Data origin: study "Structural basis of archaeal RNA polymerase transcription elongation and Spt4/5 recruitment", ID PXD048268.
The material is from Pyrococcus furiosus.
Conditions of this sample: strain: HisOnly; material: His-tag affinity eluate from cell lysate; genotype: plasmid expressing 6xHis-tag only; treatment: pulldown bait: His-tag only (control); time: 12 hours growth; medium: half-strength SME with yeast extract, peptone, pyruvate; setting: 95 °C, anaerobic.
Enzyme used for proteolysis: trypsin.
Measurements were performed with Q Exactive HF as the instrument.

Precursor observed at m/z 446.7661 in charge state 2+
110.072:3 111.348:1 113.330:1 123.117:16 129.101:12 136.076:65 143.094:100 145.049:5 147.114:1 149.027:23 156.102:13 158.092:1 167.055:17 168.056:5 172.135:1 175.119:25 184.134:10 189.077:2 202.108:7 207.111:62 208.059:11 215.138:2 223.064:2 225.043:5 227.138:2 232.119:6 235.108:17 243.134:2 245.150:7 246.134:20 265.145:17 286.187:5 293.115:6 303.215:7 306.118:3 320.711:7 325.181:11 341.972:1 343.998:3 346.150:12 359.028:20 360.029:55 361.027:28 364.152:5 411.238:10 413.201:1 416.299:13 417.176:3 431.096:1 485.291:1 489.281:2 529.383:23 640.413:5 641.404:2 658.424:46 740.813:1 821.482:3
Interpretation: AYELLKR
How sure: 99%
Alternatives: nothing close
Mods: none | Molecular formula: C41H69N11O11 | Monoisotopic mass: 891.5178 Da | Error: -0.2 ppm | Explained intensity: 39% | Backbone bonds with an ion: 6 of 6 | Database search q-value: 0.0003 | Observed mass: 891.518 Da
Peak annotations:
110.072 3 ?
111.348 1 ?
113.330 1 ?
123.117 16 ?
129.101 12 ?
136.076 65 immonium Y
143.094 100 ?
145.049 5 ?
147.114 1 ?
149.027 23 ?
156.102 13 ?
158.092 1 y1-NH3
167.055 17 ?
168.056 5 ?
172.135 1 ?
175.119 25 y1
184.134 10 ?
189.077 2 ?
202.108 7 ?
207.111 62 a2
208.059 11 ?
215.138 2 ?
223.064 2 ?
225.043 5 ?
227.138 2 ?
232.119 6 ?
235.108 17 b2
243.134 2 ?
245.150 7 ?
246.134 20 ?
265.145 17 ?
286.187 5 y2-NH3
293.115 6 ?
303.215 7 y2
306.118 3 ?
320.711 7 y5-H2O++
325.181 11 ?
341.972 1 ?
343.998 3 ?
346.150 12 ?
359.028 20 ?
360.029 55 ?
361.027 28 ?
364.152 5 b3
411.238 10 ?
413.201 1 ?
416.299 13 y3
417.176 3 ?
431.096 1 ?
485.291 1 ?
489.281 2 ?
529.383 23 y4
640.413 5 y5-H2O
641.404 2 y5-NH3
658.424 46 y5
740.813 1 ?
821.482 3 y6